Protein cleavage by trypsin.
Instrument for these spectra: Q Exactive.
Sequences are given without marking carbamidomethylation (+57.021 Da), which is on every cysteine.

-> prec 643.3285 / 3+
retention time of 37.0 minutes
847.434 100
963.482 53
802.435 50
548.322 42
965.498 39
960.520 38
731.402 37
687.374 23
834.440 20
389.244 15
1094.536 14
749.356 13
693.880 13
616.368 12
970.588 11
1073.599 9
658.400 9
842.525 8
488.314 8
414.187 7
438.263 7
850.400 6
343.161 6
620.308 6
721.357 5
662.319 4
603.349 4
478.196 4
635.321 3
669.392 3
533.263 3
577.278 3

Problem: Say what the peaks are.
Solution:
- y3+, 389.244
- y4+, 488.314
- y5+, 616.368
- y6+, 731.402
- y7+, 802.435
- y8+, 965.498
- y9+, 1094.536
- b7+, 687.374
- b8+, 834.440
- b9+, 963.482
- int. DQV, 343.161
- int. YADQ, 478.196

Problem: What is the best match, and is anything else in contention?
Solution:
1. LTSKADAFEYADQVLEK - 99%

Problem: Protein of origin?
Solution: UPF0603 protein At1g54780, chloroplastic (At1g54780, Q9ZVL6), residues 138 to 154.

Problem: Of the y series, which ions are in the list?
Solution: y3, y4, y5, y6, y7, y8 and y9.

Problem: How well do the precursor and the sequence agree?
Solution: Against the calculated m/z of 643.3264, the error is +3.2 ppm.